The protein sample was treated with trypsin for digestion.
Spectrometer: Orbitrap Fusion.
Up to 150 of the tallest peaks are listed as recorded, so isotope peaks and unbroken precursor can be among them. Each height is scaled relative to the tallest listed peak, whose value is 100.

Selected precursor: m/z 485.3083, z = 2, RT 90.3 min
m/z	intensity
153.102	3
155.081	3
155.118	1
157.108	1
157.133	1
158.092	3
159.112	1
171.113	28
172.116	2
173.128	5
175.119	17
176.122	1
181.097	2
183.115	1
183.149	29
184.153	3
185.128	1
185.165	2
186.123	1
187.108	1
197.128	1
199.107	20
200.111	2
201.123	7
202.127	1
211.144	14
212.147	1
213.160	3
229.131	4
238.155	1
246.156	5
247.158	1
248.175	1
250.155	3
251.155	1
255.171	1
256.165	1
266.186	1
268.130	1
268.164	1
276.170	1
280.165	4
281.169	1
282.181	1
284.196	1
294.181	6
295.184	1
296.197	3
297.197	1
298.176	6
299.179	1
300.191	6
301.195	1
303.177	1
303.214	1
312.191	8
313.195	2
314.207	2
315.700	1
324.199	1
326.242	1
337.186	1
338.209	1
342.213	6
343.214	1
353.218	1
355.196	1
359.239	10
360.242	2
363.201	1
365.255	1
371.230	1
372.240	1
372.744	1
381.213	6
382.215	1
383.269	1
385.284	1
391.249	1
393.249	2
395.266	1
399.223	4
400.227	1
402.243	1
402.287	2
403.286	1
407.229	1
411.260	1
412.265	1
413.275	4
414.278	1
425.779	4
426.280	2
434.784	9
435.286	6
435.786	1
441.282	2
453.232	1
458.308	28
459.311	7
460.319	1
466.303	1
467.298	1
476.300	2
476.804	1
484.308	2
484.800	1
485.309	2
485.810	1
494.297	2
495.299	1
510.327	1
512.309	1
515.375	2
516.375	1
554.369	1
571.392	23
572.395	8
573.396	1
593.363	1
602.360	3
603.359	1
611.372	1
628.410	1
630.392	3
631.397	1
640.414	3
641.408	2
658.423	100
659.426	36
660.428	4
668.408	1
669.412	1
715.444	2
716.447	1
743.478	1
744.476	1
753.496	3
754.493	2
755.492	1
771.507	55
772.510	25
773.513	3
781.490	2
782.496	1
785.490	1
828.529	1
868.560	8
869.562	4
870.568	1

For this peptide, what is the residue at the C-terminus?
Arginine (R)

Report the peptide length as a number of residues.
A total of 9 residues.

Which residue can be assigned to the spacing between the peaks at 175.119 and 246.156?
Spacing 71.037 -> alanine (A), residue mass 71.037.

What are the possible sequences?
* TPLSIVLAR	firm

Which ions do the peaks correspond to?
ion	m/z
y1	175.12
y2	246.16
y3	359.24
y4	458.31
y5	571.39
y6	658.42
y7	771.51
y8	868.56
y8^2	434.78
b2	199.11
b3	312.19
b4	399.22
b5	512.31
b6	611.37
y1-H2O	157.11
y1-NH3	158.09
y2-NH3	229.13
y3-NH3	342.21
y4-NH3	441.28
y5-NH3	554.37
y6-H2O	640.41
y7-H2O	753.50
y8-H2O^2	425.78
b2-H2O	181.10
b3-H2O	294.18
b4-H2O	381.21
b5-H2O	494.30
b6-H2O	593.36
a2	171.11
a3	284.20
a4	371.23
precursor-H2O^2	476.30
precursor^2	485.31
internal LA-CO	157.13
internal LS-CO	173.13
internal PL-CO	183.15
internal LA	185.13
internal IV-CO	185.17
internal LS	201.12
internal PL	211.14
internal IV	213.16
internal PLS-H2O	280.17
internal SIV-H2O	282.18
internal LSI-H2O	296.20
internal PLS	298.18
internal SIV	300.19
internal LSI	314.21
internal IVL	326.24
internal PLSI	411.26
internal LSIV	413.28
internal PLSIV	510.33
a2 M+1	172.12
y1 M+1	176.12
internal PL-CO M+1	184.15
b2 M+1	200.11
internal LS M+1	202.13
internal PL M+1	212.15
y2 M+1	247.16
internal PLS-H2O M+1	281.17
b3-H2O M+1	295.18
internal LSI-H2O M+1	297.20
internal PLS M+1	299.18
internal SIV M+1	301.20
b3 M+1	313.20
y3-NH3 M+1	343.21
y3 M+1	360.24
b4-H2O M+1	382.22
b4 M+1	400.23
internal LSIV M+1	414.28
y8-H2O^2 M+1	426.28
y8^2 M+1	435.29
y8^2 M+2	435.79
y4 M+1	459.31
y4 M+2	460.32
precursor-H2O^2 M+1	476.80
precursor^2 M+1	485.81
b5-H2O M+1	495.30
y5 M+1	572.40
y5 M+2	573.40
y6 M+1	659.43
y6 M+2	660.43
y7-H2O M+1	754.49
y7-H2O M+2	755.49
y7 M+1	772.51
y7 M+2	773.51
y8 M+1	869.56
y8 M+2	870.57

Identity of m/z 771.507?
The peak at m/z 771.507 comes from y7, that is, the last 7 residues (LSIVLAR), charge 1+.